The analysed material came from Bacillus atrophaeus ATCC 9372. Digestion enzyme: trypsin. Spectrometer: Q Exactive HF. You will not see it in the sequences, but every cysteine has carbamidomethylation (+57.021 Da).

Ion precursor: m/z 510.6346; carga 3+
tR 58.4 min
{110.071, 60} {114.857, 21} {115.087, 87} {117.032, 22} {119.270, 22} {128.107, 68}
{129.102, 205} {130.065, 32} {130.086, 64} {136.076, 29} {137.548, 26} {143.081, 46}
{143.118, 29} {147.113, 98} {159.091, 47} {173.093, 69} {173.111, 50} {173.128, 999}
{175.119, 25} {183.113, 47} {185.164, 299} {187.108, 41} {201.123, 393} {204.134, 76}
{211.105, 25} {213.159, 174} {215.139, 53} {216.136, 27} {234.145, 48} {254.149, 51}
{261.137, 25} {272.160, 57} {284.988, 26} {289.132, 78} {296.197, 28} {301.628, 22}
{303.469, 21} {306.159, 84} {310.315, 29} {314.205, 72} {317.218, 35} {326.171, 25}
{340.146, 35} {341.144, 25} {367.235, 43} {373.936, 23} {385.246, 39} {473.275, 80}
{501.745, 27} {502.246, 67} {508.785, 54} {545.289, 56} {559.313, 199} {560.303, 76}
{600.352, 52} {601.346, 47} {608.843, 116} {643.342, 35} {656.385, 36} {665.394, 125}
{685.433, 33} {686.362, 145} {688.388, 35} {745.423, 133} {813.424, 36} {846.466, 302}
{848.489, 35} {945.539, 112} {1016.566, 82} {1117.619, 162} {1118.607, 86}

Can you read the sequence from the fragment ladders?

The neutral mass of the precursor (m/z 510.6346, 3+) is 1528.882 Da.

y ions in order from the C-terminus, measured from water plus a proton (19.018):
y1 147.113: +128.095 = K
y2 204.134: +57.021 = G
y3 317.218: +113.084 = L/I
y5 560.303: +243.085 = a gap (could be D + Q, or E + N, or G + W, in either order)
y6 688.388: +128.085 = K
y7 745.423: +57.035 = G
y8 846.466: +101.043 = T
y9 945.539: +99.073 = V
y10 1016.566: +71.027 = A
y11 1117.619: +101.053 = T
Between the last y ion and the whole peptide (MH+): 412.27 = a gap of unknown composition

b ladder, read from the N-terminal end, beginning with a proton (1.007):
b2 201.123: +200.116 = a gap (could be L/I + S, or T + V, in either order)
b3 314.205: +113.082 = L/I

b 314.205 plus y 1117.619 differs from the neutral mass plus two protons by 99.07 = V

Together the steps give [200.116 Da]LVTAVTGK[243.085 Da]LGK, with each open stretch written as its mass. L = Leu or Ile.

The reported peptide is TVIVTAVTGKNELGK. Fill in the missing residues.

- TV: calculated 200.116, observed 200.116
- NE: calculated 243.086, observed 243.085
The whole peptide comes to 1528.882 Da, against 1528.882 measured.

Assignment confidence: 0.99
Assignments: y1-H2O at 129.102, y1-NH3 at 130.086, y1 at 147.113, internal-TA at 173.093, a2 at 173.128, b2-H2O at 183.113, internal-VI-CO at 185.164, y2-NH3 at 187.108, b2 at 201.123, y2 at 204.134, internal-VI at 213.159, internal-VTA-H2O at 254.149, internal-VTA at 272.160, b3-H2O at 296.197, b3 at 314.205, y3 at 317.218, internal-IVTA at 385.246, y9^2 at 473.275, y10^2 at 508.785, y11^2 at 559.313, y5 at 560.303, y12^2 at 608.843, y13-H2O^2 at 656.385, y13^2 at 665.394, y6 at 688.388, y7 at 745.423, y8 at 846.466, y9 at 945.539, y10 at 1016.566, y11 at 1117.619